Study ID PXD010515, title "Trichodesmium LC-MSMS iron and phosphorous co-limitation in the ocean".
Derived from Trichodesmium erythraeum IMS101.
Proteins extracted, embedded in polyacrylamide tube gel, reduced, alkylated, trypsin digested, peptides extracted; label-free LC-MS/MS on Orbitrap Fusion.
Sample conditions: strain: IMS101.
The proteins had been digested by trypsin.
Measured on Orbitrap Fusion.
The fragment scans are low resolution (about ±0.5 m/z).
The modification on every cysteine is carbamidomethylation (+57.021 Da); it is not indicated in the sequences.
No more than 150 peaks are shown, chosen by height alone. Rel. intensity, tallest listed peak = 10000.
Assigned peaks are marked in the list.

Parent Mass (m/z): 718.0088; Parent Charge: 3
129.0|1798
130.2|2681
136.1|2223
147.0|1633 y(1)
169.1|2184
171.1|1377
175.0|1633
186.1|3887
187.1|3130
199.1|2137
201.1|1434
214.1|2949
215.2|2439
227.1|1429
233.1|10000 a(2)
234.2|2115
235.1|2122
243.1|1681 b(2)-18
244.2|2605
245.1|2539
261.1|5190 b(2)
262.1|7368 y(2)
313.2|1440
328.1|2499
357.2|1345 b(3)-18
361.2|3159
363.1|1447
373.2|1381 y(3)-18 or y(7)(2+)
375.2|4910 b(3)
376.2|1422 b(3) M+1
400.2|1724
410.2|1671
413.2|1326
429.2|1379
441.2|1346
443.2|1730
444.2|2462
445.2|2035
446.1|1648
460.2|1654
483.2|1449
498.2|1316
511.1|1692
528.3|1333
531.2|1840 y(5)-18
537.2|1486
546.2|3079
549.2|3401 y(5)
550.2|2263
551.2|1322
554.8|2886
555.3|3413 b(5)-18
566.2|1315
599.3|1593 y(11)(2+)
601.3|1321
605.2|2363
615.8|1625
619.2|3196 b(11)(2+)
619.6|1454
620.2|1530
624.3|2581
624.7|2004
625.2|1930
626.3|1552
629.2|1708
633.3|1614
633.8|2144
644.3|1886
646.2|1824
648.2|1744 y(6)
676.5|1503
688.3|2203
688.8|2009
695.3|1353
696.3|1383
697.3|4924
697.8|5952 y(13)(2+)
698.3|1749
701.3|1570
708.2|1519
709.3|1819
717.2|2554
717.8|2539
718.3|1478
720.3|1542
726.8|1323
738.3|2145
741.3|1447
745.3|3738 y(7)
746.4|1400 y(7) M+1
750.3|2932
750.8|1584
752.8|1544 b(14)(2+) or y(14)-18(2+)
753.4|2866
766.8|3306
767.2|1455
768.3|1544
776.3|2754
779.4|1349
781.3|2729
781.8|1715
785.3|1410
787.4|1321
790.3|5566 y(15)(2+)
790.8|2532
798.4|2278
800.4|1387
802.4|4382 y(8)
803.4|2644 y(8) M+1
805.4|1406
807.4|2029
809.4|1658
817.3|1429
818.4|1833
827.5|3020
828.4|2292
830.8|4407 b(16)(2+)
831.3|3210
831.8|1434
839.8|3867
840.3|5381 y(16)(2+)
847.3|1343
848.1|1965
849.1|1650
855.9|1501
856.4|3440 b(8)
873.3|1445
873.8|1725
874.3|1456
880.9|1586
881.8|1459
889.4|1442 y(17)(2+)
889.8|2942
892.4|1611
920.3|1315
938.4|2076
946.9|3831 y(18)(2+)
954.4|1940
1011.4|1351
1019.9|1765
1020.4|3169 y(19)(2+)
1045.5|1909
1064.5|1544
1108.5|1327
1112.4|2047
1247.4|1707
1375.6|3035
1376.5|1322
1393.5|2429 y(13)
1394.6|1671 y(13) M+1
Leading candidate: IFNVVGEPVDELGPVGTEDK with a calcium ion in place of two protons (+37.947 Da); the site is not settled, probable